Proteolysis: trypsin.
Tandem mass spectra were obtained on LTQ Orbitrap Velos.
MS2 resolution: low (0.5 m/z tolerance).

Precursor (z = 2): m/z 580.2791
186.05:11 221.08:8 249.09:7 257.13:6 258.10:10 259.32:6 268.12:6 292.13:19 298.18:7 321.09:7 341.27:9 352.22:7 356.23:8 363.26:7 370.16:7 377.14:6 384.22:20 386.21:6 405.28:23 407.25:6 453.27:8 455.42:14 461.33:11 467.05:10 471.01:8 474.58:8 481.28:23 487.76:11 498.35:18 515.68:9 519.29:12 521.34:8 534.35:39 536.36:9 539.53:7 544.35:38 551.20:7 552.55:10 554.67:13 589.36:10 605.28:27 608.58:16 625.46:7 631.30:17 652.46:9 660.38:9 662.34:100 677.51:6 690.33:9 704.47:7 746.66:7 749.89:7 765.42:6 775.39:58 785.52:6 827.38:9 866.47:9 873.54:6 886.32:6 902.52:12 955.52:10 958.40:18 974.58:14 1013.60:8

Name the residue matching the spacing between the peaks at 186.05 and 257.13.
Observed 71.08, residue mass 71.04, matched to alanine (A).

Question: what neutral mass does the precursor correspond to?
1158.544 Da, from (m/z − 1.00728) × 2.

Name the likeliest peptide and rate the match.
#1 NAAQIGADEDR (prob. 0.90)

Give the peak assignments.
534.35: y4 | 605.28: y5 | 662.34: y6 | 775.39: y7 | 974.58: y9 | 487.76: y9++ | 186.05: b2 | 257.13: b3 | 498.35: b5 | 481.28: b5-NH3

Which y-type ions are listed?
y4, y5, y6, y7 and y9.